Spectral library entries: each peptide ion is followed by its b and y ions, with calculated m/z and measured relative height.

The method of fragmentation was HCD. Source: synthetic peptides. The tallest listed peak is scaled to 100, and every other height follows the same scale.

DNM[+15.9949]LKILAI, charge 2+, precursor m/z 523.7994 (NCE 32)
- 132.10 ... 100 "y1"
- 203.14 ... 73 "y2"
- 230.08 ... 21 "b2"
- 309.65 ... 2 "b5 2+"
- 316.22 ... 3 "y3"
- 366.19 ... 3 "b6 2+"
- 377.11 ... 72 "b3"
- 422.73 ... 2 "b7 2+"
- 429.31 ... 2 "y4"
- 458.25 ... 1 "b8 2+"
- 490.20 ... 34 "b4"
- 557.40 ... 14 "y5"
- 618.29 ... 15 "b5"
- 670.49 ... 12 "y6"
- 731.38 ... 67 "b6"
- 817.52 ... 7 "y7"
- 844.46 ... 29 "b7"
- 915.50 ... 20 "b8"

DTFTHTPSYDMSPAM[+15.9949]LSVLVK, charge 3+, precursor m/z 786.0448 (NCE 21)
- 147.11 ... 15 "y1"
- 217.08 ... 3 "b2"
- 246.18 ... 4 "y2"
- 359.27 ... 5 "y3"
- 458.33 ... 2 "y4"
- 487.29 ... 100 "y9 2+"
- 530.81 ... 32 "y10 2+"
- 545.37 ... 5 "y5"
- 583.24 ... 24 "b10 2+"
- 596.33 ... 7 "y11 2+"
- 602.26 ... 3 "b5"
- 648.76 ... 14 "b11 2+"
- 658.45 ... 4 "y6"
- 692.28 ... 28 "b12 2+"
- 703.30 ... 6 "b6"
- 735.37 ... 10 "y13 2+"
- 776.32 ... 3 "b14 2+"
- 805.49 ... 6 "y7"
- 876.52 ... 7 "y8"
- 887.39 ... 3 "b8"
- 973.58 ... 62 "y9"
- 1055.98 ... 3 "b19 2+"
- 1060.61 ... 18 "y10"
- 1070.53 ... 2 "y19 2+"
- 1165.48 ... 19 "b10"
- 1191.65 ... 2 "y11"
- 1296.52 ... 9 "b11"
- 1383.55 ... 19 "b12"

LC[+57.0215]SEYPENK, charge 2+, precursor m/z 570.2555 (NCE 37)
- 147.11 ... 5 "y1"
- 244.13 ... 11 "y4 2+"
- 261.16 ... 40 "y2"
- 274.12 ... 15 "b2"
- 325.66 ... 1 "y5 2+"
- 361.15 ... 2 "b3"
- 390.20 ... 4 "y3"
- 487.25 ... 100 "y4"
- 490.20 ... 1 "b4"
- 513.71 ... 1 "y8 2+"
- 650.31 ... 24 "y5"
- 779.36 ... 4 "y6"
- 866.39 ... 21 "y7"
- 1026.42 ... 6 "y8"

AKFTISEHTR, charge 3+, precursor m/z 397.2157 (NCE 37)
- 175.12 ... 72 "y1"
- 200.14 ... 10 "b2"
- 207.12 ... 10 "y3 2+"
- 276.17 ... 20 "y2"
- 315.15 ... 10 "y5 2+"
- 347.21 ... 3 "b3"
- 371.70 ... 4 "y6 2+"
- 413.23 ... 39 "y3"
- 542.27 ... 17 "y4"
- 629.30 ... 100 "y5"
- 742.38 ... 42 "y6"
- 843.43 ... 24 "y7"

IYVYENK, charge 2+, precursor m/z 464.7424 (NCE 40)
- 147.11 ... 21 "y1"
- 261.16 ... 100 "y2"
- 277.15 ... 22 "b2"
- 376.22 ... 1 "b3"
- 390.20 ... 24 "y3"
- 553.26 ... 40 "y4"
- 652.33 ... 20 "y5"
- 815.39 ... 6 "y6"

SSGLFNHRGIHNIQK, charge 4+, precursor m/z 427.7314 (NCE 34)
- 147.11 ... 75 "y1"
- 175.07 ... 46 "b2"
- 232.09 ... 5 "b3"
- 275.17 ... 24 "y2"
- 320.18 ... 11 "y5 2+"
- 388.26 ... 10 "y3"
- 405.24 ... 6 "y7 2+"
- 406.23 ... 11 "y10 3+"
- 455.25 ... 41 "y11 3+"
- 483.29 ... 4 "y8 2+"
- 492.94 ... 15 "y12 3+"
- 502.30 ... 23 "y4"
- 511.95 ... 21 "y13 3+"
- 535.28 ... 9 "b10 2+"
- 540.96 ... 7 "y14 3+"
- 551.82 ... 29 "y9 2+"
- 603.81 ... 9 "b11 2+"
- 608.84 ... 56 "y10 2+"
- 639.36 ... 21 "y5"
- 682.37 ... 100 "y11 2+"
- 738.91 ... 9 "y12 2+"
- 767.42 ... 7 "y13 2+"
- 809.46 ... 4 "y7"

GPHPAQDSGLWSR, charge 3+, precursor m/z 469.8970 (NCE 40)
- 155.08 ... 8 "b2"
- 175.12 ... 41 "y1"
- 224.62 ... 2 "y3 2+"
- 230.62 ... 4 "b5 2+"
- 262.15 ... 33 "y2"
- 281.16 ... 2 "y4 2+"
- 292.14 ... 36 "b3"
- 294.65 ... 3 "b6 2+"
- 352.16 ... 2 "b7 2+"
- 389.19 ... 4 "b4"
- 448.23 ... 100 "y3"
- 460.23 ... 16 "b5"
- 561.31 ... 18 "y4"
- 588.29 ... 7 "b6"
- 618.34 ... 39 "y5"
- 703.32 ... 6 "b7"
- 705.37 ... 14 "y6"
- 820.39 ... 8 "y7"
- 847.37 ... 9 "b9"
- 960.45 ... 1 "b10"

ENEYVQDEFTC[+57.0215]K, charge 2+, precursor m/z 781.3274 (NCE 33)
- 147.11 ... 39 "y1"
- 244.09 ... 76 "b2"
- 307.14 ... 70 "y2"
- 373.14 ... 68 "b3"
- 408.19 ... 75 "y3"
- 536.20 ... 10 "b4"
- 555.26 ... 52 "y4"
- 684.30 ... 48 "y5"
- 799.33 ... 78 "y6"
- 927.39 ... 100 "y7"
- 1026.46 ... 99 "y8"
- 1189.52 ... 59 "y9"
- 1318.56 ... 19 "y10"

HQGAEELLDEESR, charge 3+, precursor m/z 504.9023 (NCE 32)
- 175.12 ... 7 "y1"
- 262.12 ... 1 "b5 2+"
- 262.15 ... 22 "y2"
- 266.12 ... 12 "b2"
- 318.14 ... 1 "y5 2+"
- 323.15 ... 3 "b3"
- 326.64 ... 3 "b6 2+"
- 374.68 ... 3 "y6 2+"
- 383.18 ... 1 "b7 2+"
- 391.19 ... 15 "y3"
- 394.18 ... 12 "b4"
- 431.22 ... 1 "y7 2+"
- 439.72 ... 1 "b8 2+"
- 520.24 ... 36 "y4"
- 523.23 ... 21 "b5"
- 626.28 ... 1 "b11 2+"
- 635.26 ... 100 "y5"
- 652.27 ... 74 "b6"
- 748.35 ... 43 "y6"
- 765.35 ... 41 "b7"
- 861.43 ... 5 "y7"
- 878.44 ... 2 "b8"
- 990.47 ... 1 "y8"
- 993.46 ... 1 "b9"